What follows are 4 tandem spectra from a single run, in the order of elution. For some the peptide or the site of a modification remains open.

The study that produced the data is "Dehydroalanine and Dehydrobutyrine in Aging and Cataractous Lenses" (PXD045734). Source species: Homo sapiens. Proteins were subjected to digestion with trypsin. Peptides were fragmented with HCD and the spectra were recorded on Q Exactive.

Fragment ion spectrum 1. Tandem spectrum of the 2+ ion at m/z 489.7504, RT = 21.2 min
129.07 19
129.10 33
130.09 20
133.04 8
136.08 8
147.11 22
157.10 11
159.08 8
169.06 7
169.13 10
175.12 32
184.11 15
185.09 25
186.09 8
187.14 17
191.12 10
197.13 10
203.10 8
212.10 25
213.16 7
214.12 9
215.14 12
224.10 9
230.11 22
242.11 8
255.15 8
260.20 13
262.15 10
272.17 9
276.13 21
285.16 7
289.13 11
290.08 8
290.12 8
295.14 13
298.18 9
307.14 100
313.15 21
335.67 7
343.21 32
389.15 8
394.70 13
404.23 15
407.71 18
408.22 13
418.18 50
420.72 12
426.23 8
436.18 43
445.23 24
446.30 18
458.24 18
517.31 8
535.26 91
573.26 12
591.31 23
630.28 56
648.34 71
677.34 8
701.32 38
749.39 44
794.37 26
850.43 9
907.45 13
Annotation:
ion	m/z
y1 +K	147.11
y2 +C[Carbamidomethyl]	307.14
y3 +E	436.18
y4 +V	535.26
y5 +L	648.34
y6 +T	749.39
y7 +T	850.43
y8 +G	907.45
b2 +AG	129.07
b3 +T	230.11
y1-H2O	129.10
y1-NH3	130.09
y2-H2O	289.13
y2-NH3	290.12
y3-H2O	418.18
y8-H2O++	445.23
b3-H2O	212.10
b4-H2O	313.15
b5-H2O	426.23
int(GT)	159.08
int(TT-H2O)	185.09
int(TL-CO)	187.14
int(TL-H2O)	197.13
int(TT)	203.10
int(LV)	213.16
int(TL)	215.14
int(EC[Carbamidomethyl])	290.08
int(VEC[Carbamidomethyl])	389.15
imm. C(cam)	133.04
Peptide matches:
1) AGTTLVEC[Carbamidomethyl]K (99%)
Modifications: carbamidomethylation on C8; Calculated monoisotopic mass: 977.4852 Da; Order taken from the database: none

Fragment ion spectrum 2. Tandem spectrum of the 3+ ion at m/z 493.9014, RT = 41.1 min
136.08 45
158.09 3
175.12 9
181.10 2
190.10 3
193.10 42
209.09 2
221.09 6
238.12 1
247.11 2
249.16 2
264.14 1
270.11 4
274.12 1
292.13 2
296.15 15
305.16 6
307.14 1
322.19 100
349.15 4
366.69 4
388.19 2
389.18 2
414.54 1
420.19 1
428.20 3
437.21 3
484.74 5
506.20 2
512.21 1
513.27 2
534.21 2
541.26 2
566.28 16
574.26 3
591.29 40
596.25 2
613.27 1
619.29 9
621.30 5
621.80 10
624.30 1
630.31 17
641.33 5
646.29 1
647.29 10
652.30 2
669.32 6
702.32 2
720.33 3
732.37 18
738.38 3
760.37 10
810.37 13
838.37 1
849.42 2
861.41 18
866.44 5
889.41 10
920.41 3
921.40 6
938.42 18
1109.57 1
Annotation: no assignments
Peptide matches: unknown

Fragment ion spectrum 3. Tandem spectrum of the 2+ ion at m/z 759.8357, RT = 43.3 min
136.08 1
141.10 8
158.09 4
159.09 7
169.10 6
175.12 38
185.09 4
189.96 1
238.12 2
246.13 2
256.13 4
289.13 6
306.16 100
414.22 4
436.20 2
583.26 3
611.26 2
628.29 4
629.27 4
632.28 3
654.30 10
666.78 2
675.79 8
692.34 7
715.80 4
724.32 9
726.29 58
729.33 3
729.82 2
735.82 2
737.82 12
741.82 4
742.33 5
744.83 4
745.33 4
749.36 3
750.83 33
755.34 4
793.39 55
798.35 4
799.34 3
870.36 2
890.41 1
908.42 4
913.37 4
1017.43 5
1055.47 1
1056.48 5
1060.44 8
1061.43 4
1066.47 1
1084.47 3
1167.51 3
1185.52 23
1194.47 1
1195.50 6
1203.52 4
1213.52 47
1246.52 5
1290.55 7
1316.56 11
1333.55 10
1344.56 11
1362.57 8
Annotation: no assignments
Peptide matches: unassigned

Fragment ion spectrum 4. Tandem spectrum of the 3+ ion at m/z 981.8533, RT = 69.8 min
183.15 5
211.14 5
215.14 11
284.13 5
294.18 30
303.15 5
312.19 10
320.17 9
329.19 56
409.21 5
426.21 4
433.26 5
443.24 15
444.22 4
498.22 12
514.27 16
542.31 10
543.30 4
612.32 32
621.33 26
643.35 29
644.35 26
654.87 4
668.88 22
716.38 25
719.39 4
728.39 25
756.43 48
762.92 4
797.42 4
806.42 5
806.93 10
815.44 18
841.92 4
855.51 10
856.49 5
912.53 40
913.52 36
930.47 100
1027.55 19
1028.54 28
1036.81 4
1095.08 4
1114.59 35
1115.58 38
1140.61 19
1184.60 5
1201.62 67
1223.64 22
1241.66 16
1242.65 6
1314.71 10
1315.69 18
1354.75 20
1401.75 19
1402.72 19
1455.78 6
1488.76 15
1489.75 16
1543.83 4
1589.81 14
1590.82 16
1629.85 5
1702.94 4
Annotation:
ion	m/z
y3 +GPR	329.19
y4 +N	443.24
y5 +V	542.31
y6 +T	643.35
y7 +L	756.43
y8 +V	855.51
y9 +G	912.53
y10 +D	1027.55
y11 +S	1114.59
y12 +S	1201.62
y13 +L	1314.71
y14 +S	1401.75
y15 +S	1488.76
y16 +T	1589.81
b2 +YR	320.17
b3 +I	433.26
b6 +PAD	716.38
b7 +V	815.44
b8 +D	930.47
b9++ +P	514.27
b10 +L	1140.61
b11 +T	1241.66
b11++	621.33
b12 +I	1354.75
b13 +T	1455.78
b13++	728.39
b15 +SS	1629.85
y4-NH3	426.21
y12-NH3	1184.60
b2-NH3	303.15
b11-H2O	1223.64
b11-H2O++	612.32
b12-H2O++	668.88
b13-H2O++	719.39
b14-H2O++	762.92
b15-H2O++	806.42
b15-NH3++	806.93
b24-NH3++	1242.65
int(IP-CO)	183.15
int(IP)	211.14
int(LT)	215.14
int(PAD)	284.13
int(PLT-H2O)	294.18
int(PLT)	312.19
int(PADVD)	498.22
y16 13C	1590.82
Peptide matches:
1) YRIPADVDPLTITSSLSSDGVLTVNGPR (99%)
Modifications: none; Calculated monoisotopic mass: 2942.5349 Da; Order taken from the database: Y1-R2, P4-D6, G26-R28